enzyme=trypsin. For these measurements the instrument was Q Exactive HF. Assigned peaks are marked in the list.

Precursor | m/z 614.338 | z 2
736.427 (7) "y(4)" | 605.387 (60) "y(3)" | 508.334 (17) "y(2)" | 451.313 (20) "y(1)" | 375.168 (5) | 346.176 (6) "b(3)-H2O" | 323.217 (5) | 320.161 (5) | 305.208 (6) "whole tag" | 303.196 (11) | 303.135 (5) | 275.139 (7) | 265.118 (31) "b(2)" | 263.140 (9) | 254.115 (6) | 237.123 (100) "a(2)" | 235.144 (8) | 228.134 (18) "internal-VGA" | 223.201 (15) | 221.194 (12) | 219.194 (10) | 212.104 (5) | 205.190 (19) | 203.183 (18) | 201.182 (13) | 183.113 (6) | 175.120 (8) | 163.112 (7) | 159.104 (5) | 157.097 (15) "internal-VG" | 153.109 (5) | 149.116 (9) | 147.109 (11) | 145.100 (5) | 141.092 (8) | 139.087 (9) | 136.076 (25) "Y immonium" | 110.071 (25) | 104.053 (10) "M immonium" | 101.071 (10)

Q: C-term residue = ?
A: K (lysine).

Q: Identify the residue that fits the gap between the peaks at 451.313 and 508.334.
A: The spacing of 57.021 matches glycine (G), whose residue mass is 57.021.

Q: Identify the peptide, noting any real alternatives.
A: TYVGAMPGK[+304.2054] [near certain]

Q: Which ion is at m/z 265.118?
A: Identity of m/z 265.118: b(2) - the first 2 residues (TY), charge 1+.

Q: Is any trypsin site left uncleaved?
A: Count: 0.

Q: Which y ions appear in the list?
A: y1, y2, y3 and y4.